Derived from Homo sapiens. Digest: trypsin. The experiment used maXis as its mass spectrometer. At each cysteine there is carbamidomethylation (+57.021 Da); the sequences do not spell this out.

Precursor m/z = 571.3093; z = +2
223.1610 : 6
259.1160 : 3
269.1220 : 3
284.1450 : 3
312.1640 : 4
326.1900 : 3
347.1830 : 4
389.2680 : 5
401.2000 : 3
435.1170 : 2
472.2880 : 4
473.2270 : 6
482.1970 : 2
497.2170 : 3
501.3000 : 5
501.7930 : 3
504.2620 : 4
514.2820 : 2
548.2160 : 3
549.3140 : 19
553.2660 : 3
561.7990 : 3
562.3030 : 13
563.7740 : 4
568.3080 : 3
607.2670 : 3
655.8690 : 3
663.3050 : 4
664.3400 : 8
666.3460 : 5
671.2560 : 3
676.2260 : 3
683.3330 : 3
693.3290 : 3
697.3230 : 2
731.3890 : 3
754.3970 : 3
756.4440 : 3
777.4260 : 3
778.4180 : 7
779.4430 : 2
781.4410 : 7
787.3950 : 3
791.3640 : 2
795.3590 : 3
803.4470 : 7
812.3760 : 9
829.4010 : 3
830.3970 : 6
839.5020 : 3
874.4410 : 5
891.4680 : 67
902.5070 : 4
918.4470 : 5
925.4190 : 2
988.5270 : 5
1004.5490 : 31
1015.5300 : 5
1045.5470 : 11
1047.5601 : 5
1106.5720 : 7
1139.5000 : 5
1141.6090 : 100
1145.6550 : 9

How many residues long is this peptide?
Length: 9 residues.

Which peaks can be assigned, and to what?
347.1830  b3-18
549.3140  y4
562.3030  precursor-18(2+)
664.3400  y5
777.4260  y6
874.4410  y7-17
891.4680  y7
1004.5490  y8
1141.6090  precursor

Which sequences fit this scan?
* HINIDQFVR 99%

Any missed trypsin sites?
Missed cleavages: none.

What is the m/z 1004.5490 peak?
m/z 1004.5490 corresponds to y8, i.e. the last 8 residues (INIDQFVR), charge 1+.

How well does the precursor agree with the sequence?
The m/z should be 571.3093 in theory, so the error is 0.0 ppm.